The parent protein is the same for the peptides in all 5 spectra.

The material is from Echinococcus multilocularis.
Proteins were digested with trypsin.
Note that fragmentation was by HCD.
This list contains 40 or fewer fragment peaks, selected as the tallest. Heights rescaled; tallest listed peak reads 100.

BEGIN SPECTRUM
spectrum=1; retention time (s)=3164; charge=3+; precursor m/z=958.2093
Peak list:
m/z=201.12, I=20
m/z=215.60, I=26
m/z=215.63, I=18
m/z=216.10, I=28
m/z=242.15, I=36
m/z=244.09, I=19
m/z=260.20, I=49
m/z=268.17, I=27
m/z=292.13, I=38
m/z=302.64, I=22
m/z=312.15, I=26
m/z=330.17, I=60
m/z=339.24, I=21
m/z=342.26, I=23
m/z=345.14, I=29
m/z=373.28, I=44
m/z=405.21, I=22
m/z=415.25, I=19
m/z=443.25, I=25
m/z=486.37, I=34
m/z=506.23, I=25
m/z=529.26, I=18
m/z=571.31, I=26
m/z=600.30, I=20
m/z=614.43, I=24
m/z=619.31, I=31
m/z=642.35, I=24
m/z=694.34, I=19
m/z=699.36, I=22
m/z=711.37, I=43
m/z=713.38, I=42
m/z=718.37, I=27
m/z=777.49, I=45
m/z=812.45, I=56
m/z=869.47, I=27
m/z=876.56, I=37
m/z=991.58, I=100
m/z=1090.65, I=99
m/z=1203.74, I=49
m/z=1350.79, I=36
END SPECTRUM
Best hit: LTDLQAAVGPIVTNEFLVDVYQILLK
Assignment confidence: 99%
Interpreted peaks:
  201.12 VT internal
  216.10 TN internal
  242.15 LQ internal
  244.09 NE internal
  260.20 y(2)
  268.17 GPI internal
  292.13 YQ internal
  312.15 b(3)-H2O
  330.17 b(3)
  345.14 TNE internal
  373.28 y(3)
  405.21 YQI internal
  415.25 a(4)
  443.25 b(4)
  486.37 y(4)
  506.23 DVYQ internal
  571.31 b(5)
  614.43 y(5)
  642.35 b(6)
  713.38 b(7)
  777.49 y(6)
  812.45 b(8)
  869.47 b(9)
  876.56 y(7)
  991.58 y(8)
  1090.65 y(9)
  1203.74 y(10)
  1350.79 y(11)

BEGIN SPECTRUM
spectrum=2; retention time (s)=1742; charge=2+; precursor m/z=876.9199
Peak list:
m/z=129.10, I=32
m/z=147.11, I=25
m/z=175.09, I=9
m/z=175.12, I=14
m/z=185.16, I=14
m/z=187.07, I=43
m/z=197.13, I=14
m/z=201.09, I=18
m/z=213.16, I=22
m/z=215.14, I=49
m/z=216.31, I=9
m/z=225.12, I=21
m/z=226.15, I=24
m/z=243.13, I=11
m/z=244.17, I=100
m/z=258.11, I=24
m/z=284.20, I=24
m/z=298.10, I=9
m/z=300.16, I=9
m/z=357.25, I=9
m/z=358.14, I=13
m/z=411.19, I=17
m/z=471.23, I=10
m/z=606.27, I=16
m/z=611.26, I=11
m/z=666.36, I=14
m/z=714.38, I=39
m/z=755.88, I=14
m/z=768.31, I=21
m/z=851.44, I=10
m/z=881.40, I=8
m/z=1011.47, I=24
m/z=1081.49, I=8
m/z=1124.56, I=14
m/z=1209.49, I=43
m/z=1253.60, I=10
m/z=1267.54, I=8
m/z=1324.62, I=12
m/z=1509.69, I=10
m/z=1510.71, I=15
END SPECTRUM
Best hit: ELGEAEIC[Carbamidomethyl]HPEMLPK
Assignment confidence: 99%
Interpreted peaks:
  129.10 y(1)-H2O
  147.11 y(1)
  187.07 GE internal
  201.09 EA internal
  215.14 a(2)
  225.12 b(2)-H2O
  226.15 y(2)-H2O
  243.13 b(2)
  244.17 y(2)
  258.11 GEA internal
  298.10 C[Carbamidomethyl]H internal
  300.16 b(3)
  357.25 y(3)
  358.14 PEM internal
  411.19 b(4)-H2O
  471.23 PEML internal
  611.26 b(6)-H2O
  714.38 y(6)
  851.44 y(7)
  1011.47 y(8)
  1124.56 y(9)
  1253.60 y(10)
  1510.71 y(13)

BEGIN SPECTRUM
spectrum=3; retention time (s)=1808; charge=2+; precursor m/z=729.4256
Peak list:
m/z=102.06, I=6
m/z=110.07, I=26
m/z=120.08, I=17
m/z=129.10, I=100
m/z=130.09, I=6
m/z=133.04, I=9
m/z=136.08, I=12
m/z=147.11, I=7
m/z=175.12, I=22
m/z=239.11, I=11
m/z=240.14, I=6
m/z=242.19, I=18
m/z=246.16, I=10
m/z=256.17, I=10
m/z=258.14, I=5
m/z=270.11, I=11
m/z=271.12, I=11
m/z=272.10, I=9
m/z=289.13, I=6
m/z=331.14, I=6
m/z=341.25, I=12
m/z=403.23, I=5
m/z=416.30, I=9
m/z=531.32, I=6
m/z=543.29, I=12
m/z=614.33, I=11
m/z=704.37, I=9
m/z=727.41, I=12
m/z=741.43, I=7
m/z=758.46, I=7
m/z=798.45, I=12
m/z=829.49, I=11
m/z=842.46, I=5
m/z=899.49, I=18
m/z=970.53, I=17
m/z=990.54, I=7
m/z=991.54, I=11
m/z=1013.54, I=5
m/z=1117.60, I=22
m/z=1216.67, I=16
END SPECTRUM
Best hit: LKVFATALAPAEAR
Assignment confidence: 99%
Interpreted peaks:
  102.06 imm E
  120.08 imm F
  175.12 y(1)
  242.19 b(2)
  246.16 y(2)
  256.17 ALA internal
  341.25 b(3)
  543.29 y(5)
  614.33 y(6)
  727.41 y(7)
  798.45 y(8)
  899.49 y(9)
  970.53 y(10)
  1117.60 y(11)
  1216.67 y(12)

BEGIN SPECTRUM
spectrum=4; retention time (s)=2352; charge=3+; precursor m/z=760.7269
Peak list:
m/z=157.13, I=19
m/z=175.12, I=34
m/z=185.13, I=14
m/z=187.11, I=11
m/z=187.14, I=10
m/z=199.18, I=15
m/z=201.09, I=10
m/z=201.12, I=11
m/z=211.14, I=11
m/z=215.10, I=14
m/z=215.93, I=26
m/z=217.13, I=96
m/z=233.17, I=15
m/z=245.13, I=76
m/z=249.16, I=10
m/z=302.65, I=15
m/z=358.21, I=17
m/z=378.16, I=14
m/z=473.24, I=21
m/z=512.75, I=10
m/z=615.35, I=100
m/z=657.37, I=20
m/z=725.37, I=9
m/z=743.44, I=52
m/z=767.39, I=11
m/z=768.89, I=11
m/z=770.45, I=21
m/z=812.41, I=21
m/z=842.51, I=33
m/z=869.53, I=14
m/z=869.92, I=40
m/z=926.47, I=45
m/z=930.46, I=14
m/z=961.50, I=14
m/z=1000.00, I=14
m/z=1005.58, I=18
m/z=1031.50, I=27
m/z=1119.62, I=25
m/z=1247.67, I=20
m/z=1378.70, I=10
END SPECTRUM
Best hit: LAPFLDSSAMQNYVKPTLER
Assignment confidence: 99%
Interpreted peaks:
  157.13 a(2)
  175.12 y(1)
  185.13 b(2)
  217.13 PF-CO internal
  245.13 PF internal
  358.21 PFL internal
  473.24 PFLD internal
  615.35 y(5)
  657.37 b(6)
  725.37 y(12) 2+
  743.44 y(6)
  768.89 y(13) 2+
  812.41 y(14) 2+
  842.51 y(7)
  869.92 y(15) 2+
  926.47 y(16) 2+
  1000.00 y(17) 2+
  1005.58 y(8)
  1119.62 y(9)
  1247.67 y(10)
  1378.70 y(11)

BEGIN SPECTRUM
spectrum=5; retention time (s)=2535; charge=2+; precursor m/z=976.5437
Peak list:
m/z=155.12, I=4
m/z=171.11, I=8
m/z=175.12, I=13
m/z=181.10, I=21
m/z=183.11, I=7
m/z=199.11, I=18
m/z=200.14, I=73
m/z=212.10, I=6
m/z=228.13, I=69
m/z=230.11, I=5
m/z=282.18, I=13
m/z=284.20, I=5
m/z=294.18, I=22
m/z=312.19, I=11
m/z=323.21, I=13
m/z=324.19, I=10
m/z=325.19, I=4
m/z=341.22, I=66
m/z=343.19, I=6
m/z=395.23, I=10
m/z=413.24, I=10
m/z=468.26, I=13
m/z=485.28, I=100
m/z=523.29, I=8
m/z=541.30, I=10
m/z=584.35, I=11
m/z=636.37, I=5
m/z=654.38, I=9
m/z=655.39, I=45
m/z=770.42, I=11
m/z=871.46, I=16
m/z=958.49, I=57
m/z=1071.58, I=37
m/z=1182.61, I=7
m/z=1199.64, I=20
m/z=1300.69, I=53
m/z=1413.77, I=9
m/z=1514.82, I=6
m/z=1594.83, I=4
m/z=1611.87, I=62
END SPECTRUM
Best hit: NLLPTITQLSTDAVPNVR
Assignment confidence: 99%
Interpreted peaks:
  171.11 AV internal
  175.12 y(1)
  181.10 PT-H2O internal
  199.11 PT internal
  200.14 a(2)
  212.10 PN internal
  228.13 b(2)
  230.11 TQ internal
  294.18 LPT-H2O internal
  312.19 LPT internal
  323.21 b(3)-H2O
  324.19 b(3)-NH3
  341.22 b(3)
  413.24 PTIT internal
  468.26 y(4)-NH3
  485.28 y(4)
  541.30 PTITQ internal
  584.35 y(5)
  654.38 PTITQL internal
  655.39 y(6)
  770.42 y(7)
  871.46 y(8)
  958.49 y(9)
  1071.58 y(10)
  1182.61 y(11)-NH3
  1199.64 y(11)
  1300.69 y(12)
  1413.77 y(13)
  1514.82 y(14)
  1594.83 y(15)-NH3
  1611.87 y(15)

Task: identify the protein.
Serine:threonine protein phosphatase 2A 65 kDa (A0A068Y1G7).

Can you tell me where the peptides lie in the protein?
LTDLQAAVGPIVTNEFLVDVYQILLK (269-294), LKVFATALAPAEAR (308-321), ELGEAEICHPEMLPK (510-524), NLLPTITQLSTDAVPNVR (525-542), LAPFLDSSAMQNYVKPTLER (552-571).

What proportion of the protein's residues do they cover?
16% of the protein: 93 of 596 residues.